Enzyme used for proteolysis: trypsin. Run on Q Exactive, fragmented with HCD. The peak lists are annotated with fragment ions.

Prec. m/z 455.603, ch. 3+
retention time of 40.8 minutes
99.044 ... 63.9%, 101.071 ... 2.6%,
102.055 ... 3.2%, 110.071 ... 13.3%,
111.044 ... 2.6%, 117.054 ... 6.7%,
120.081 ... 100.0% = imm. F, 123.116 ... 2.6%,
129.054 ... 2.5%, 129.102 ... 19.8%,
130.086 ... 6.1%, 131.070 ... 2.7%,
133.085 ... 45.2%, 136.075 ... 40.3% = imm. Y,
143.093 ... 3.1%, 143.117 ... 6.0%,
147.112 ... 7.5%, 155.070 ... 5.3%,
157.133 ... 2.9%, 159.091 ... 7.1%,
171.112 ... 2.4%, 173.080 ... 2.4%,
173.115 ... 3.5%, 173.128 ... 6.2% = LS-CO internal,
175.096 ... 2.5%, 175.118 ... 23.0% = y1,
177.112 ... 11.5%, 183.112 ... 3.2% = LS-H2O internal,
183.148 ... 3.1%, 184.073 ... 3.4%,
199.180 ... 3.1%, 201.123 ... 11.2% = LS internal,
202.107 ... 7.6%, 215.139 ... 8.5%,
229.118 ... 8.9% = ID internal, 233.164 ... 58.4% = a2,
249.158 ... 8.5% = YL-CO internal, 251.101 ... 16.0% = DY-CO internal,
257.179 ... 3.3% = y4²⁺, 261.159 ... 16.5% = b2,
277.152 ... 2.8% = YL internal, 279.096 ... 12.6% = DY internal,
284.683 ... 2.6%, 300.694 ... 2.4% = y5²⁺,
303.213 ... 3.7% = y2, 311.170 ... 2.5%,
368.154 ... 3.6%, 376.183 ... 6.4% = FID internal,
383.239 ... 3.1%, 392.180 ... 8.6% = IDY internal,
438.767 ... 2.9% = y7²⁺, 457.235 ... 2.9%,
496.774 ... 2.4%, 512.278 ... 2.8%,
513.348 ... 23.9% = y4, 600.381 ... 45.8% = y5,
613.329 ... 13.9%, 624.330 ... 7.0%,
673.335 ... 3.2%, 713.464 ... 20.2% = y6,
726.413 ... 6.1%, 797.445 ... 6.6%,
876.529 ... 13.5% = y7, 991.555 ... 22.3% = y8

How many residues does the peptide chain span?
Number of residues: 11.

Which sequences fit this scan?
LFIDYLSPLKR 0.99